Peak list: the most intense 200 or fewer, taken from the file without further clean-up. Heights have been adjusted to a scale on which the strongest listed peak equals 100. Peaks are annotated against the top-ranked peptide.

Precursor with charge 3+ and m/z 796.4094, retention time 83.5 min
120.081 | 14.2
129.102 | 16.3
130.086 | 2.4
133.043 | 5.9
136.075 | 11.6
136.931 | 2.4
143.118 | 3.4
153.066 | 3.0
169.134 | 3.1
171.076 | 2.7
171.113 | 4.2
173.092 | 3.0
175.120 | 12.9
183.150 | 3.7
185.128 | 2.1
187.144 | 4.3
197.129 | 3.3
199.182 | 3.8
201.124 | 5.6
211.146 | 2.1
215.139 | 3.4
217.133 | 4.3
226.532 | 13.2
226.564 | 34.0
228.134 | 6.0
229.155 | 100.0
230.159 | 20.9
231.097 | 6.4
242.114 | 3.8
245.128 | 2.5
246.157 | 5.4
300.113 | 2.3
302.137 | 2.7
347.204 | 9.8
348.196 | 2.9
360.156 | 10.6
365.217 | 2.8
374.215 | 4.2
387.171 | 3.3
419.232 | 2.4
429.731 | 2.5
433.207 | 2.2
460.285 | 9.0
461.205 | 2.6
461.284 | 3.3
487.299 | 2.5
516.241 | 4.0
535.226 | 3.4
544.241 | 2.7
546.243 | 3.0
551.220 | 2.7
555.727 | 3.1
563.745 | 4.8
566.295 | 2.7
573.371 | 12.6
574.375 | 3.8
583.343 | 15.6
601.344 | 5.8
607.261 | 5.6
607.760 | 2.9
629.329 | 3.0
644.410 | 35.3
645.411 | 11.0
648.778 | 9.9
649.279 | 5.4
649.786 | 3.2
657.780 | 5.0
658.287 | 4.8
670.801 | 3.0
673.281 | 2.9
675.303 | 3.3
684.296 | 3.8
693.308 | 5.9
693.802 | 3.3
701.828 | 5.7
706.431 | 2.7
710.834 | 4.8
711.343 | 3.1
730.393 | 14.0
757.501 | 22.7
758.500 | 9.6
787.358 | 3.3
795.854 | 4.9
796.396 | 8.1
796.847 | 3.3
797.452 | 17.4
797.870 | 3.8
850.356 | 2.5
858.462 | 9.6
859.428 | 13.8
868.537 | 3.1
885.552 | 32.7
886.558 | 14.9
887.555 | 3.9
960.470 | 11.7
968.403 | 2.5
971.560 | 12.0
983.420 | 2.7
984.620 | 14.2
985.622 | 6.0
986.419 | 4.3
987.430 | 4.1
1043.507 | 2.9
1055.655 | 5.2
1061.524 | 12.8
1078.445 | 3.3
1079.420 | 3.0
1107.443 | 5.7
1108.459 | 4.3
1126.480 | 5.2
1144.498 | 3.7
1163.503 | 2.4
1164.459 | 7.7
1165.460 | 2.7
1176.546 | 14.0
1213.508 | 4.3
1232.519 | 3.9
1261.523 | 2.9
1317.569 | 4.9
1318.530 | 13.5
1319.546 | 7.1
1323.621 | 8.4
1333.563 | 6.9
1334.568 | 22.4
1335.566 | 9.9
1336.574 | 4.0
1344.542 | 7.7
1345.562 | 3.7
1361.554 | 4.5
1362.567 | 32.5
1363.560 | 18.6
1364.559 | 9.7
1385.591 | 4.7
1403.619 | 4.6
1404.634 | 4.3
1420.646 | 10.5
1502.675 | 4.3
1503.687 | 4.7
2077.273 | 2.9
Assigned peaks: 120.081: F immonium; 175.120: y1; 246.157: y2; 347.204: y3; 387.171: b3-H2O; 460.285: y4; 535.226: b9-H2O++; 544.241: b9++; 563.745: b10-H2O++; 573.371: y5; 574.375: y5 iso1; 607.261: b11-H2O++; 607.760: b11-H2O++ iso1; 644.410: y6; 645.411: y6 iso1; 657.780: b12-H2O++; 658.287: b12-H2O++ iso1; 693.308: b13-H2O++; 757.501: y7; 758.500: y7 iso1; 868.537: y8-NH3; 885.552: y8; 886.558: y8 iso1; 887.555: y8 iso2; 968.403: b8-H2O; 984.620: y9; 985.622: y9 iso1; 986.419: b8; 987.430: b8 iso1; 1055.655: y10; 1126.480: b10-H2O; 1144.498: b10; 1213.508: b11-H2O; 1385.591: b13-H2O; 1403.619: b13; 1404.634: b13 iso1; 1502.675: b14; 1503.687: b14 iso1
Sequences that fit:
- EFQIHDTDTGSTAVQIALLTAR	0.99
Mods: none; Formula: C103H167N29O36; Monoisotopic mass: 2386.2129 Da; Precursor error: -2.7 ppm; Matched intensity: 29%; Bonds covered: 13 of 21; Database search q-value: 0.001; Taxon: Fervidobacterium changbaicum; Observed mass: 2386.206 Da

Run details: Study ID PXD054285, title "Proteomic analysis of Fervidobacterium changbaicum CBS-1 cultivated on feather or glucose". The sample material stems from Fervidobacterium changbaicum. Experimental condition: strain: CBS-1; genome: CP026721. Digestion protease: trypsin. MS/MS acquired on Orbitrap Exploris 480.